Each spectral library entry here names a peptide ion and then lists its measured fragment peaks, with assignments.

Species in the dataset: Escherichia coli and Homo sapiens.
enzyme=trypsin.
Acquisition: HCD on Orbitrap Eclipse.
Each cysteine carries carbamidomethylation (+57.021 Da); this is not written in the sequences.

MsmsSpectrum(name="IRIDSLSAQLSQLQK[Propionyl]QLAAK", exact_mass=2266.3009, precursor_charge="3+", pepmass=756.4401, mz=[743.40, 984.55, 1170.68, 842.51, 955.59, 1041.54, 129.10, 856.49, 714.45, 572.22, 218.15, 289.19, 785.45, 939.48, 207.11, 698.42, 501.18, 1485.78, 1097.63, 136.08, 1388.73, 1154.63, 293.11, 402.27, 530.33, 938.98, 538.30, 646.34, 140.11, 1083.65, 120.08, 147.11, 894.47, 157.10, 767.44, 313.19, 1312.72, 492.78, 244.13, 226.12, 825.48, 388.10, 419.74, 1184.66, 724.36, 1283.77, 695.37, 792.93, 694.87, 1069.64, 1291.68, 216.10, 549.32, 200.10, 235.11, 823.43, 242.15, 384.22, 1284.75, 283.14, 498.30, 585.34, 251.15, 782.37], relInt=[100, 55, 29, 27, 25, 24, 24, 21, 19, 17, 17, 17, 17, 16, 15, 15, 15, 15, 14, 14, 13, 13, 13, 13, 12, 12, 12, 12, 12, 12, 12, 11, 11, 11, 10, 10, 9, 9, 9, 9, 8, 8, 8, 7, 7, 7, 7, 7, 7, 7, 6, 6, 6, 6, 6, 6, 6, 6, 6, 6, 6, 6, 5, 5], ann=["", "b9", "y10", "y7", "y8", "", "y1-H2O", "b8", "y6", "", "y2", "y3", "b7", "", "", "b6", "", "", "b10", "", "", "", "", "y4", "y5", "", "", "", "", "y9", "", "y1", "", "", "b7-H2O", "QK[Propionyl] internal", "b12", "b9(2+)", "", "", "y7-NH3", "", "b8-H2O(2+)", "b11", "", "y11", "", "", "", "a10", "", "SQ internal", "b10(2+)", "AQ internal", "", "", "QL internal", "b7-H2O(2+)", "", "", "b4", "b5", "", ""])
Confidence: good

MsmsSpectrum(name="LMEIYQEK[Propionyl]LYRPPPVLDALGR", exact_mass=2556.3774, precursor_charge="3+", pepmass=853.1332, mz=[1036.07, 1157.13, 217.14, 1093.11, 954.54, 374.17, 1034.60, 169.13, 245.13, 1092.61, 416.26, 120.08, 890.51, 181.55, 140.11, 825.99, 288.20, 817.40, 1003.48, 175.12, 933.46, 1037.56, 261.09, 1223.15, 136.08, 733.93, 946.03, 595.85, 677.38, 1121.05, 129.10, 215.14, 197.13, 1148.62, 110.07, 961.97, 1074.52, 159.09, 517.80, 681.41, 1222.64, 244.09, 937.55, 988.60, 143.12, 1279.66, 469.28, 945.51, 1050.48, 261.12, 1527.74, 1120.55, 1023.06, 487.26, 1361.81, 1152.07, 242.15, 1014.58, 797.90, 746.37, 147.11, 243.13, 1524.78, 1017.57], relInt=[100, 69, 63, 55, 51, 47, 47, 45, 42, 34, 28, 25, 25, 22, 22, 21, 19, 19, 16, 16, 15, 15, 15, 15, 14, 13, 13, 12, 12, 11, 11, 11, 10, 10, 10, 10, 9, 9, 9, 9, 8, 8, 8, 8, 8, 8, 7, 7, 7, 7, 7, 7, 7, 6, 6, 6, 6, 6, 6, 6, 6, 6, 5, 5], ann=["y17(2+)", "y19(2+)", "a2", "y18(2+) iso1", "y16(2+)", "b3", "y10", "PV-CO internal", "b2", "y18(2+)", "y4", "", "y15(2+)", "", "", "y14(2+)", "", "", "", "y1", "", "", "ME internal", "y20(2+) iso1", "imm Y", "y13(2+)", "y16-NH3(2+)", "y11(2+)", "y12(2+)", "", "", "EI-CO internal", "PV internal", "y19-NH3(2+)", "", "", "b8-NH3", "", "y10(2+)", "", "y20(2+)", "", "y9", "", "", "", "y9(2+)", "", "", "", "", "", "", "b4", "", "", "ALG internal", "", "", "", "", "EI internal", "", "y10-NH3"])
Confidence: good